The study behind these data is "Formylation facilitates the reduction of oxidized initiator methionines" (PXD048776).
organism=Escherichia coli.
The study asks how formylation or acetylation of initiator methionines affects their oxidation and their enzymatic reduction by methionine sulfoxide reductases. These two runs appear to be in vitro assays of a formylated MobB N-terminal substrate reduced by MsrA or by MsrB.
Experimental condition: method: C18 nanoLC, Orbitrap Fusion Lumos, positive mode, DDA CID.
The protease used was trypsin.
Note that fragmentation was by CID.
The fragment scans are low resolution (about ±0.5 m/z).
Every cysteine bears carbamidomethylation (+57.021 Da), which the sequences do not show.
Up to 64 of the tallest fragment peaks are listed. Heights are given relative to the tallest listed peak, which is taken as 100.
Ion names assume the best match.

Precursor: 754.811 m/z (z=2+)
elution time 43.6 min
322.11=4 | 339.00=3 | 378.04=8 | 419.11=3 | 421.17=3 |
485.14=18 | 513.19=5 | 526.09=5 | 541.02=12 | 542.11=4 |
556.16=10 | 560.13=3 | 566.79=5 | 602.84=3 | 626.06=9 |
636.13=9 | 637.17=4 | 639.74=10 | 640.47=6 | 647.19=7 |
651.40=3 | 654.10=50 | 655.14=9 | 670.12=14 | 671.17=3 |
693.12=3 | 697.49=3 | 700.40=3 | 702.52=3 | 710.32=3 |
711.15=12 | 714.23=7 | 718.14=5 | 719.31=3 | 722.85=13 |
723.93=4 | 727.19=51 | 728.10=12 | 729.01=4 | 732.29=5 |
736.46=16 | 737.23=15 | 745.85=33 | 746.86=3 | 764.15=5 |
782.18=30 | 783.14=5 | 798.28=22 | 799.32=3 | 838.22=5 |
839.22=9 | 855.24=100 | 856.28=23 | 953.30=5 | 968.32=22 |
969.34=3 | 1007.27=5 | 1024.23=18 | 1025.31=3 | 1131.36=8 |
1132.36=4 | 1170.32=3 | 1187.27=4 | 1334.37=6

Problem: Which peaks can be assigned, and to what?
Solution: 322.11 -> y2, 485.14 -> y3, 556.16 -> y4, 670.12 -> y5, 727.19 -> y6, 798.28 -> y7, 855.24 -> y8, 968.32 -> y9, 1131.36 -> y10, 639.74 -> y11++, 378.04 -> b3, 541.02 -> b4, 654.10 -> b5, 711.15 -> b6, 782.18 -> b7, 839.22 -> b8, 953.30 -> b9, 1024.23 -> b10, 1187.27 -> b11, 1334.37 -> b12, 838.22 -> y8-NH3, 636.13 -> b5-H2O, 693.12 -> b6-H2O, 764.15 -> b7-H2O, 1007.27 -> b10-NH3, 1170.32 -> b11-NH3, 626.06 -> a5, 745.85 -> parent-H2O++, 542.11 -> b4 13C, 637.17 -> b5-H2O 13C, 655.14 -> b5 13C, 671.17 -> y5 13C, 728.10 -> y6 13C, 783.14 -> b7 13C, 799.32 -> y7 13C, 856.28 -> y8 13C, 969.34 -> y9 13C, 1025.31 -> b10 13C, 1132.36 -> y10 13C

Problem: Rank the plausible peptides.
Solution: {"DDM(ox)YLGAGNAYM(ox)R": 0.99}

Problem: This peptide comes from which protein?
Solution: Putative carbamoyltransferase YgeW (ygeW, Q8X6C0), residues 123 to 135; the same sequence is also encoded elsewhere (other genes: 1).